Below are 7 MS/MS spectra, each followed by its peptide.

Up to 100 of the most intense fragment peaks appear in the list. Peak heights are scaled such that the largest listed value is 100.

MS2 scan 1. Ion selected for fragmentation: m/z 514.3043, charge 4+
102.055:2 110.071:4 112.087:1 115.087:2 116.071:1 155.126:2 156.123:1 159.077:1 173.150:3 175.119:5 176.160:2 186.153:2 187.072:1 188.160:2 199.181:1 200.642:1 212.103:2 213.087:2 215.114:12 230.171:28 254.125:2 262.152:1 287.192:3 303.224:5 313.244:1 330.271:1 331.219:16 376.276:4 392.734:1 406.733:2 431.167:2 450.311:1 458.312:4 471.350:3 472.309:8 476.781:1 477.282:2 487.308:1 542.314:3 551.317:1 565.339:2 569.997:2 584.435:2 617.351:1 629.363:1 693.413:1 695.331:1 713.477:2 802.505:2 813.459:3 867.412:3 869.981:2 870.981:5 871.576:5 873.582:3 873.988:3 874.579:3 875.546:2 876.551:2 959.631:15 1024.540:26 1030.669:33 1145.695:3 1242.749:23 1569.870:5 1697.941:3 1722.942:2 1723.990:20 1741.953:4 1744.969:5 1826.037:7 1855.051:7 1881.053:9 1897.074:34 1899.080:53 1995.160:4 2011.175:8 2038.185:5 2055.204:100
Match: (+229.16)-TPNNRPDAPK(+229.16)EK(+229.16) - high, 99%
Backbone bonds with an ion: 7 of 11 | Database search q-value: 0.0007
Interpreted peaks: 376.276 y1 +K(+229.16), 959.631 y4 +PK(+229.16)E, 1030.669 y5 +A, 1145.695 y6 +D, 1242.749 y7 +P, 1723.990 y11, 331.219 b1 +(+229.16)-T, 542.314 b3 +PN, 406.733 b5++ +NR, 1024.540 b7 +PD, 487.308 y2-H2O, 303.224 a1, 102.055 imm. E, 112.087 imm. R-NH3, 230.171 whole tag

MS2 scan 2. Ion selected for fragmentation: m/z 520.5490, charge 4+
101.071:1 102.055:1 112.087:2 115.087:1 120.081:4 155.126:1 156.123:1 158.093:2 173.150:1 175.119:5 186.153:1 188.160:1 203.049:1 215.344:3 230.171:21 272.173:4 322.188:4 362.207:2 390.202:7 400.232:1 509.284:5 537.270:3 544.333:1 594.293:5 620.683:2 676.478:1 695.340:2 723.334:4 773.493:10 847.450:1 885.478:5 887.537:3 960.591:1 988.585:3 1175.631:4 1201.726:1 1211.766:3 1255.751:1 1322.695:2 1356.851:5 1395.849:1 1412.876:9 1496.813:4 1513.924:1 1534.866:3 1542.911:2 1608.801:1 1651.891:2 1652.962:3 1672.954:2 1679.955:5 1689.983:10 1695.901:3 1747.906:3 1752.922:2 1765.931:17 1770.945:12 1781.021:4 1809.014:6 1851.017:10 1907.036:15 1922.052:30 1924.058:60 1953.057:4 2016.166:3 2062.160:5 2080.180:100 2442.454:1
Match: (+229.16)-C(+57.02)FGEQNK(+229.16)K(+229.16)QPR - high, 99%
Backbone bonds with an ion: 8 of 10 | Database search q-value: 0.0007 | Species: Homo sapiens
Interpreted peaks: 175.119 y1 +R, 272.173 y2 +P, 400.232 y3 +Q, 1356.851 y7, 1542.911 y9 +GE, 1689.983 y10 +F, 390.202 b1 +(+229.16)-C(+57.02), 537.270 b2 +F, 594.293 b3 +G, 723.334 b4 +E, 1322.695 b7 +QNK(+229.16), 1679.955 b8 +K(+229.16), 158.093 y1-NH3, 1211.766 y6-NH3, 1672.954 y10-NH3, 362.207 a1, 695.340 a4, 101.071 imm. Q, 102.055 imm. E, 112.087 imm. R-NH3, 120.081 imm. F, 230.171 whole tag

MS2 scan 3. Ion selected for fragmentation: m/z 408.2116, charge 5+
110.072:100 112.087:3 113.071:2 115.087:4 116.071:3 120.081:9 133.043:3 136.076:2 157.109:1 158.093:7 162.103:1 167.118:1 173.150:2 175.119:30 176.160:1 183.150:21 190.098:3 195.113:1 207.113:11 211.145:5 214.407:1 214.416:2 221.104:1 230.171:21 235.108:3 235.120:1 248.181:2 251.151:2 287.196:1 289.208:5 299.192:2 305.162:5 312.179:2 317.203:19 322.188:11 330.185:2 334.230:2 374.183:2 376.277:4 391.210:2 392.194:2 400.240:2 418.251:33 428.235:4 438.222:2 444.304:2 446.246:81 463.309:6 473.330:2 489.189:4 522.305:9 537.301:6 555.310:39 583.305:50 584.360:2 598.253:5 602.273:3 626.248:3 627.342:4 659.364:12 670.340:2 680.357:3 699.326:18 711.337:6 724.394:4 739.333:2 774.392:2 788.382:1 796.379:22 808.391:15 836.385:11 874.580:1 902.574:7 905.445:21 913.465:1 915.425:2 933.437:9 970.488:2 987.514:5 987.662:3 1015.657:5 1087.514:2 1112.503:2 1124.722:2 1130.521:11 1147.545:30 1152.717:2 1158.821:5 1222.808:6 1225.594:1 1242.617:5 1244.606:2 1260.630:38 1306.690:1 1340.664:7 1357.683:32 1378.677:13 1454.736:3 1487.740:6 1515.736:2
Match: (+229.16)-SEHPPLC(+57.02)GRDHLSFR - high, 99%
Backbone bonds with an ion: 12 of 14 | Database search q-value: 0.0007 | Species: Homo sapiens
Interpreted peaks: 175.119 y1 +R, 322.188 y2 +F, 522.305 y4 +LS, 659.364 y5 +H, 330.185 y5++, 774.392 y6 +D, 987.514 y8 +GR, 1147.545 y9 +C(+57.02), 1260.630 y10 +L, 1357.683 y11 +P, 1454.736 y12 +P, 317.203 b1 +(+229.16)-S, 446.246 b2 +E, 583.305 b3 +H, 680.357 b4 +P, 1378.677 b10, 1515.736 b11 +H, 157.109 y1-H2O, 158.093 y1-NH3, 305.162 y2-NH3, 391.210 y3-H2O, 392.194 y3-NH3, 913.465 y7-NH3, 970.488 y8-NH3, 1130.521 y9-NH3, 1242.617 y10-H2O, 1340.664 y11-NH3, 670.340 y11-H2O++, 428.235 b2-H2O, 289.208 a1, 418.251 a2, 555.310 a3, 1487.740 a11, 167.118 int(PP-CO), 183.150 int(PL-CO), 195.113 int(PP), 207.113 int(SF-CO), 211.145 int(PL), 235.108 int(SF), 235.120 int(HP), 251.151 int(HL), 489.189 int(C(+57.02)GRD), 699.326 int(PLC(+57.02)GRD), 110.072 imm. H, 112.087 imm. R-NH3, 120.081 imm. F, 133.043 imm. C(cam), 230.171 whole tag

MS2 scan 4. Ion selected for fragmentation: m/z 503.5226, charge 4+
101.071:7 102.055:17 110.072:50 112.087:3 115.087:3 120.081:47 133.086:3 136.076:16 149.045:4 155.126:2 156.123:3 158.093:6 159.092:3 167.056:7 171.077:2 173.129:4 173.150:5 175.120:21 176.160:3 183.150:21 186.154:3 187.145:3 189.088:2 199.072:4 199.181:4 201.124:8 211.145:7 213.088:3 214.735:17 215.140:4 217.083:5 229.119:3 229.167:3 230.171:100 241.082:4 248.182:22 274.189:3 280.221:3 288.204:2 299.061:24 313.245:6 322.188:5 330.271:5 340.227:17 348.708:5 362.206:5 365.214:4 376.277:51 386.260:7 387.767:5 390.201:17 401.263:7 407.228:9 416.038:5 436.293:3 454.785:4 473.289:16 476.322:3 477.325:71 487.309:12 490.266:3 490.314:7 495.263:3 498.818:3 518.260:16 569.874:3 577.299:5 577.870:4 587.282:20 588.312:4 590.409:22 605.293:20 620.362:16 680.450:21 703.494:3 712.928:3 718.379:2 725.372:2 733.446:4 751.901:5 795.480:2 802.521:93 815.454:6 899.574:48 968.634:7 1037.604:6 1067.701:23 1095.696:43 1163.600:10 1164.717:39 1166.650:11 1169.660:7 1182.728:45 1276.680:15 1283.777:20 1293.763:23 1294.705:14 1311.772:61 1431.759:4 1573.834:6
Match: (+229.16)-C(+57.02)QSLQEELDFRK(+229.16) - high, 98%
Backbone bonds with an ion: 6 of 11 | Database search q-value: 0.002 | Species: Homo sapiens
Interpreted peaks: 376.277 y1 +K(+229.16), 340.227 y3++ +FR, 390.201 b1 +(+229.16)-C(+57.02), 518.260 b2 +Q, 605.293 b3 +S, 718.379 b4 +L, 1276.680 y8-NH3, 587.282 b3-H2O, 362.206 a1, 490.266 a2, 577.299 a3, 101.071 imm. Q, 102.055 imm. E, 112.087 imm. R-NH3, 120.081 imm. F, 230.171 whole tag

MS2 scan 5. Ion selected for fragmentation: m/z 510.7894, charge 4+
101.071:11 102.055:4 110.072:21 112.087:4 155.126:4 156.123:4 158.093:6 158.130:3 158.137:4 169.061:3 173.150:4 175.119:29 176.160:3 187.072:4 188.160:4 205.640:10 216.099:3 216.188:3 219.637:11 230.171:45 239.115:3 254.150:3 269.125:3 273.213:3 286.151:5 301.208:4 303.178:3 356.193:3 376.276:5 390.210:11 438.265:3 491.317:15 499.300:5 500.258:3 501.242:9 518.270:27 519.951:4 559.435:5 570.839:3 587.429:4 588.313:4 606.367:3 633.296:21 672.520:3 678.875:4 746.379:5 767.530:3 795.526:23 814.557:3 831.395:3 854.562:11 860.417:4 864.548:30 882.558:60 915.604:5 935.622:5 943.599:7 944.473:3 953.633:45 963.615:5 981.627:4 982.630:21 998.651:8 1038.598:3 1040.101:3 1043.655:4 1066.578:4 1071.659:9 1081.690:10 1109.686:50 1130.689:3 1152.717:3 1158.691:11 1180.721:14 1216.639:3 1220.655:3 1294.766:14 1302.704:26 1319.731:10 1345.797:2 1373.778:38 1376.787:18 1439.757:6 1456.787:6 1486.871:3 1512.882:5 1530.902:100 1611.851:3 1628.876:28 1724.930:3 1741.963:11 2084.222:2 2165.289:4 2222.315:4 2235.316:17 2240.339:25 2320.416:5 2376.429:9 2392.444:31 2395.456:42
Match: (+229.16)-AHK(+229.16)SVQANLDQSQR - high, 99%
Backbone bonds with an ion: 13 of 13 | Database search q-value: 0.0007 | Species: Homo sapiens
Interpreted peaks: 175.119 y1 +R, 303.178 y2 +Q, 390.210 y3 +S, 518.270 y4 +Q, 633.296 y5 +D, 746.379 y6 +L, 860.417 y7 +N, 301.208 b1 +(+229.16)-A, 438.265 b2 +H, 219.637 b2++, 795.526 b3 +K(+229.16), 882.558 b4 +S, 981.627 b5 +V, 491.317 b5++, 1109.686 b6 +Q, 1180.721 b7 +A, 1294.766 b8 +N, 158.093 y1-NH3, 286.151 y2-NH3, 500.258 y4-H2O, 501.242 y4-NH3, 864.548 b4-H2O, 963.615 b5-H2O, 273.213 a1, 767.530 a3, 854.562 a4, 953.633 a5, 1081.690 a6, 101.071 imm. Q, 110.072 imm. H, 112.087 imm. R-NH3, 230.171 whole tag

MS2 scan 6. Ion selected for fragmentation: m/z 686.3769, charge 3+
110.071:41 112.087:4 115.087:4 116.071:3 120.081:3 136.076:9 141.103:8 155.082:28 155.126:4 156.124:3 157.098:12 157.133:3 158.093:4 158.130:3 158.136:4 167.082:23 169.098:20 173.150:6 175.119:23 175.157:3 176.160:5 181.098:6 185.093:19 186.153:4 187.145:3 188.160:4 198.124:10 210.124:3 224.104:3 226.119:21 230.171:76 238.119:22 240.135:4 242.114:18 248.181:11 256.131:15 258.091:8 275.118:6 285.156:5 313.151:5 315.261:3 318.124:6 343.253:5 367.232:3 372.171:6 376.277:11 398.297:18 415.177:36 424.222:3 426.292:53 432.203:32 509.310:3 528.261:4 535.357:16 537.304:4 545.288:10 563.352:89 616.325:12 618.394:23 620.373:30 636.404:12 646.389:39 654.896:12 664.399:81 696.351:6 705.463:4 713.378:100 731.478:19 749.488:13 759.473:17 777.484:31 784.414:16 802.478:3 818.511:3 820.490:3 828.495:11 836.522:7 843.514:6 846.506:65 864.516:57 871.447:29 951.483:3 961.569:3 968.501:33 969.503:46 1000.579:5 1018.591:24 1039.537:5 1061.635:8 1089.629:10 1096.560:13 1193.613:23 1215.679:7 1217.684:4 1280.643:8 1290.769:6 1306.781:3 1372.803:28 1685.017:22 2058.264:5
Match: (+229.16)-PVHTLSPGAPSAPALPC(+57.02)R - high, 99%
Backbone bonds with an ion: 15 of 17 | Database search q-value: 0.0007 | Species: Homo sapiens
Interpreted peaks: 175.119 y1 +R, 432.203 y3 +PC(+57.02), 545.288 y4 +L, 616.325 y5 +A, 713.378 y6 +P, 784.414 y7 +A, 871.447 y8 +S, 968.501 y9 +P, 1039.537 y10 +A, 1096.560 y11 +G, 1193.613 y12 +P, 1280.643 y13 +S, 426.292 b2 +(+229.16)-PV, 563.352 b3 +H, 664.399 b4 +T, 777.484 b5 +L, 864.516 b6 +S, 961.569 b7 +P, 1018.591 b8 +G, 1089.629 b9 +A, 158.093 y1-NH3, 318.124 y2-NH3, 415.177 y3-NH3, 528.261 y4-NH3, 696.351 y6-NH3, 646.389 b4-H2O, 759.473 b5-H2O, 846.506 b6-H2O, 1000.579 b8-H2O, 398.297 a2, 535.357 a3, 636.404 a4, 749.488 a5, 836.522 a6, 1061.635 a9, 141.103 int(AP-CO), 155.082 int(PG), 157.098 int(SP-CO), 167.082 int(SP-H2O), 169.098 int(AP), 185.093 int(SP), 224.104 int(SPG-H2O), 226.119 int(PGA), 238.119 int(APS-H2O), 240.135 int(APA), 242.114 int(SPG), 256.131 int(APS), 258.091 int(PC(+57.02)), 313.151 int(SPGA), 424.222 int(PSAPA), 537.304 int(PSAPAL), 110.071 imm. H, 112.087 imm. R-NH3, 230.171 whole tag

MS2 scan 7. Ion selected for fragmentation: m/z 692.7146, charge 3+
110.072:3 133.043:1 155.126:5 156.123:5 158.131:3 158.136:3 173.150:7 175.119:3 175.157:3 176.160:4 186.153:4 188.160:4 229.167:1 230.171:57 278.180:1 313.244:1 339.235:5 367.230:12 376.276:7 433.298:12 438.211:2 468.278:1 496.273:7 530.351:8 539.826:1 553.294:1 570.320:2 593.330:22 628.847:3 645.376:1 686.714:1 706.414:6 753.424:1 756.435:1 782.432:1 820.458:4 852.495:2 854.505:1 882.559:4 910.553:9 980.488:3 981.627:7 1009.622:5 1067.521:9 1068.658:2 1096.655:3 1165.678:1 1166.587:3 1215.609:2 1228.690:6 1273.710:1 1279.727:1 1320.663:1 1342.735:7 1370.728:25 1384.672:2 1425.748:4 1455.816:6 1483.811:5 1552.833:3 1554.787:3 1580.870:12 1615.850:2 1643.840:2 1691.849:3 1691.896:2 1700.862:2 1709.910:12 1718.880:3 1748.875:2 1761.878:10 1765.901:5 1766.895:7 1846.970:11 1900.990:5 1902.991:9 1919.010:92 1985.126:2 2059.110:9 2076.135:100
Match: (+229.16)-HEGK(+229.16)VSC(+57.02)NIC(+57.02)GK(+229.16) - high, 99%
Backbone bonds with an ion: 11 of 11 | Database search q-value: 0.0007 | Species: Homo sapiens
Interpreted peaks: 376.276 y1 +K(+229.16), 433.298 y2 +G, 593.330 y3 +C(+57.02), 706.414 y4 +I, 820.458 y5 +N, 980.488 y6 +C(+57.02), 1067.521 y7 +S, 1166.587 y8 +V, 1580.870 y10 +GK(+229.16), 1709.910 y11 +E, 367.230 b1 +(+229.16)-H, 496.273 b2 +E, 553.294 b3 +G, 910.553 b4 +K(+229.16), 1009.622 b5 +V, 1096.655 b6 +S, 628.847 b7++ +C(+57.02), 1370.728 b8 +N, 1483.811 b9 +I, 1643.840 b10 +C(+57.02), 1700.862 b11 +G, 753.424 y9-H2O++, 782.432 y10-NH3++, 1691.896 y11-H2O, 539.826 b6-H2O++, 339.235 a1, 468.278 a2, 882.559 a4, 981.627 a5, 1068.658 a6, 1342.735 a8, 1455.816 a9, 1615.850 a10, 686.714 prec-H2O+++, 2076.135 prec, 110.072 imm. H, 133.043 imm. C(cam), 230.171 whole tag

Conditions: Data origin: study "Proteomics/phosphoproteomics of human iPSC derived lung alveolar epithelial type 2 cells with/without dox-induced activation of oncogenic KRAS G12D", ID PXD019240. The sample is from Homo sapiens. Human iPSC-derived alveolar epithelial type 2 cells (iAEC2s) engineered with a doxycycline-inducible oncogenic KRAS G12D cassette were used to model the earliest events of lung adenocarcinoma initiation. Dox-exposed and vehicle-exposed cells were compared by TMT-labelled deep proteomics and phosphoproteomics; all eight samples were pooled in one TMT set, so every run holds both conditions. For digestion, trypsin was used. Measured on Q Exactive HF-X. These are deconvoluted peaks, so an ion of higher charge, the precursor included, can appear at its 1+ m/z.